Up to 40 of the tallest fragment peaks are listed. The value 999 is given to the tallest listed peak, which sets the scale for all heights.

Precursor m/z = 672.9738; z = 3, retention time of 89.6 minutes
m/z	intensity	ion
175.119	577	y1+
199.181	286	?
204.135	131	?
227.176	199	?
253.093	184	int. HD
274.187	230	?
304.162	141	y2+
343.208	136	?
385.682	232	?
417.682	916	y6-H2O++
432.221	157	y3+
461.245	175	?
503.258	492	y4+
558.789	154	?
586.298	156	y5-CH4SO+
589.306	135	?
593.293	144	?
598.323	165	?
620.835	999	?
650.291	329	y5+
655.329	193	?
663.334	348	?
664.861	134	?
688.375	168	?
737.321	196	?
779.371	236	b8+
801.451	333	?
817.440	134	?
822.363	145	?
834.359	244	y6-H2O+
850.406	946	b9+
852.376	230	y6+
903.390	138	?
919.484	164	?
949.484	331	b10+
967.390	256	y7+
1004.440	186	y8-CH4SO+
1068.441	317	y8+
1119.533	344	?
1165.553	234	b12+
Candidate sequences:
- IGEVHDGAAVTDW(ox)M(ox)AQER | 90%
Modifications: oxidation on W13 and oxidation on M14 | Formula: C84H129N25O31S | Mass error: -0.6 ppm | Explained intensity: 53% | Bond coverage: 10 of 17 | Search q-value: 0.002 | Measured neutral mass: 2015.900 Da | Order not fixed by the main ion series: I1-A8

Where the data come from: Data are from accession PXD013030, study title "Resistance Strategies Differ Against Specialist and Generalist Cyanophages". The proteins were cleaved with trypsin. Spectra were recorded on Q Exactive using HCD fragmentation.